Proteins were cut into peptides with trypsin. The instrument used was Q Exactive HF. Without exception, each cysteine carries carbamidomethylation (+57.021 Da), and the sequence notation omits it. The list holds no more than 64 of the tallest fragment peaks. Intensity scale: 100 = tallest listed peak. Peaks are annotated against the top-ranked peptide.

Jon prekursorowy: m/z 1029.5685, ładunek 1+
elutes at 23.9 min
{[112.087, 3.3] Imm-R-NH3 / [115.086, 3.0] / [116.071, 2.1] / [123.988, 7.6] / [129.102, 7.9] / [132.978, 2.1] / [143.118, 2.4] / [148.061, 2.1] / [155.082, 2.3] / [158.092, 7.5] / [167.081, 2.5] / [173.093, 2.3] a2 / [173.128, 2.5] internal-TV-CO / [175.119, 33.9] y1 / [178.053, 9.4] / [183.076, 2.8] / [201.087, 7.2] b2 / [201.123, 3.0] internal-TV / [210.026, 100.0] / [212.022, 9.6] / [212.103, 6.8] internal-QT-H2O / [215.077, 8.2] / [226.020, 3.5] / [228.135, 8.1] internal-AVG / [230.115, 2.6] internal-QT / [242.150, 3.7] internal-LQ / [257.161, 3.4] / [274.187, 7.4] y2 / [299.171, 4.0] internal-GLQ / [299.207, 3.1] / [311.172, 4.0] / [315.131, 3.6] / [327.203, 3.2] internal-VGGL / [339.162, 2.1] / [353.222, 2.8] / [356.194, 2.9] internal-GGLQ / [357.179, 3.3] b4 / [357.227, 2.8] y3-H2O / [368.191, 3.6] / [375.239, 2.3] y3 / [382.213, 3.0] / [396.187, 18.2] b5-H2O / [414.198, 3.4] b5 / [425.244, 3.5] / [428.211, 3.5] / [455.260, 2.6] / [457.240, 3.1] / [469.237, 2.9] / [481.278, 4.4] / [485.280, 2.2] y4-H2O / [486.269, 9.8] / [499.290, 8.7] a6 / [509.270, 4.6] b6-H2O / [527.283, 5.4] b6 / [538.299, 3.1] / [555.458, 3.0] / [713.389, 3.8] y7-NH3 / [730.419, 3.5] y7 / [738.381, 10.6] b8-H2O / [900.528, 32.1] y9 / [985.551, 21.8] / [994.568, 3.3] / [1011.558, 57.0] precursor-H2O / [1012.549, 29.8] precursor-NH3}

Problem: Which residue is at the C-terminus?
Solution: Arginine (R)

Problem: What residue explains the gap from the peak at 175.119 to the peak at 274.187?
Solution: A difference of 99.068 is observed; it matches valine (V), residue mass 99.068.

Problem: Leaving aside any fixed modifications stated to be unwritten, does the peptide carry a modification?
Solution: Nope.

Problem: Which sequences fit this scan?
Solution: EAVGGLQTVR (confidence 99%)